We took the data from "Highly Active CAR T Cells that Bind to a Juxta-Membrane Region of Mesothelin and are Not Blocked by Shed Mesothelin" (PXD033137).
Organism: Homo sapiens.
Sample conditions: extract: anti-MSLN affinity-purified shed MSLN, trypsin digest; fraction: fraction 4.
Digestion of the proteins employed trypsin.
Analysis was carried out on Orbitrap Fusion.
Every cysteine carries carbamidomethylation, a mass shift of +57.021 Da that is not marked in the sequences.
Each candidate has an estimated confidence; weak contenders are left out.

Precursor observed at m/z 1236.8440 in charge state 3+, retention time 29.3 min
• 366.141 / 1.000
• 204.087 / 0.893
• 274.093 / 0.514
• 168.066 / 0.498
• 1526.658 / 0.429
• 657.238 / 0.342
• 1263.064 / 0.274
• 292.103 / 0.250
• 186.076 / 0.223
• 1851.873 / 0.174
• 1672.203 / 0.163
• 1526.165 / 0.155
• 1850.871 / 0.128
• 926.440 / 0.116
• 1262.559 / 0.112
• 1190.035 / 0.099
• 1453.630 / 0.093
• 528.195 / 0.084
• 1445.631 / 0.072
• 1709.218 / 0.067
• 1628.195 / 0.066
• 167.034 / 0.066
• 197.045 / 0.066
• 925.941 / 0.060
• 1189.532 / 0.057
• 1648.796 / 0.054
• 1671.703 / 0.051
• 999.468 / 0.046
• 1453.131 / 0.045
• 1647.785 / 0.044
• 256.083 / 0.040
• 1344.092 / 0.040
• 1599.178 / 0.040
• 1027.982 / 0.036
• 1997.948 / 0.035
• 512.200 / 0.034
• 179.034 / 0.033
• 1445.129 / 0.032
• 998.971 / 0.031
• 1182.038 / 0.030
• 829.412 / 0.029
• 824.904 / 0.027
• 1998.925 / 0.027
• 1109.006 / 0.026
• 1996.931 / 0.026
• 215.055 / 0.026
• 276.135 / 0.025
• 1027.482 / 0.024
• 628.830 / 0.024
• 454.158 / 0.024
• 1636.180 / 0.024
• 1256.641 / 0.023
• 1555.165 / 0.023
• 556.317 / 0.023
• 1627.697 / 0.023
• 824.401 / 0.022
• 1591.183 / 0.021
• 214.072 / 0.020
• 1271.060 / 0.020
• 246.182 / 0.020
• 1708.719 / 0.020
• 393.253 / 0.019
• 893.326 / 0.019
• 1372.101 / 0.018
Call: LAFQNMN(HexNAc4Hex5Fuc1NeuAc1)GSEYFVK with an M+1 precursor
P(correct): 0.90
Modifications: an N-glycan of composition HexNAc4Hex5Fuc1NeuAc1 on N7; Calculated monoisotopic mass: 3706.5112 Da; Share of listed intensity explained: 70%; Backbone bonds with an ion: 4 of 13; Observed mass: 3707.510 Da (M+1 peak)
Labelled peaks: 168.066 [oxonium HexNAc-2H2O]; 186.076 [oxonium HexNAc-H2O]; 204.087 [oxonium HexNAc]; 246.182 [y2]; 274.093 [oxonium NeuAc-H2O]; 276.135 [internal FQ]; 292.103 [oxonium NeuAc]; 366.141 [oxonium HexHexNAc]; 393.253 [y3]; 512.200 [oxonium HexHexNAcFuc]; 528.195 [oxonium Hex2HexNAc]; 556.317 [y4]; 657.238 [oxonium HexHexNAcNeuAc]; 824.401 [Y0^2+]; 824.904 [Y0^2+ iso1]; 829.412 [y7]; 925.941 [Y1^2+]; 926.440 [y8-NH3]; 998.971 [Y1+Fuc^2+]; 999.468 [Y1+Fuc^2+ iso1]; 1027.482 [Y2^2+]; 1027.982 [Y2^2+ iso1]; 1189.532 [Y4^2+]; 1190.035 [Y4^2+ iso1]; 1445.631 [y12-H2O]; 1647.785 [Y0]; 1648.796 [Y0 iso1]; 1850.871 [Y1]; 1851.873 [Y1 iso1]; 1996.931 [Y1+Fuc]; 1997.948 [Y1+Fuc iso1]